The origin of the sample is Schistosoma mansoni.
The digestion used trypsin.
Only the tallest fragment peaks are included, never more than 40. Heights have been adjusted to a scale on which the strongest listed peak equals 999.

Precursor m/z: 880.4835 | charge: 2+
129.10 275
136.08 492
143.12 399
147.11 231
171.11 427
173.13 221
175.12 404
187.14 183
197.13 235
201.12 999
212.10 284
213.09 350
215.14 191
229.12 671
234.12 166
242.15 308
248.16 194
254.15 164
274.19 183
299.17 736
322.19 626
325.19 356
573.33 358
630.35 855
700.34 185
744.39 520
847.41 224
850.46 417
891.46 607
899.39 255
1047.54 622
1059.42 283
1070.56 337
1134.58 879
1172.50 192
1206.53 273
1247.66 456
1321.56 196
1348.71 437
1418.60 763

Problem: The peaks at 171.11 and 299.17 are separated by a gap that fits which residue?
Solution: The step is 128.06; glutamine (Q) has residue mass 128.06 and matches it.

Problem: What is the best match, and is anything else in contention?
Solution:
  GLQLTLSGVFNGPDLTK, 0.99

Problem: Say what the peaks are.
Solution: 147.11 [y1 +K]; 248.16 [y2 +T]; 573.33 [y5 +PDL]; 630.35 [y6 +G]; 744.39 [y7 +N]; 891.46 [y8 +F]; 1047.54 [y10 +GV]; 1134.58 [y11 +S]; 1247.66 [y12 +L]; 1348.71 [y13 +T]; 171.11 [b2 +GL]; 299.17 [b3 +Q]; 129.10 [y1-H2O]; 143.12 [a2]; 173.13 [internal LS-CO]; 187.14 [internal LT-CO]; 197.13 [internal LT-H2O]; 201.12 [internal LS]; 213.09 [internal PD]; 215.14 [internal LT]; 229.12 [internal DL]; 242.15 [internal LQ]

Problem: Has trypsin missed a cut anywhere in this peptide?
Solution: None present.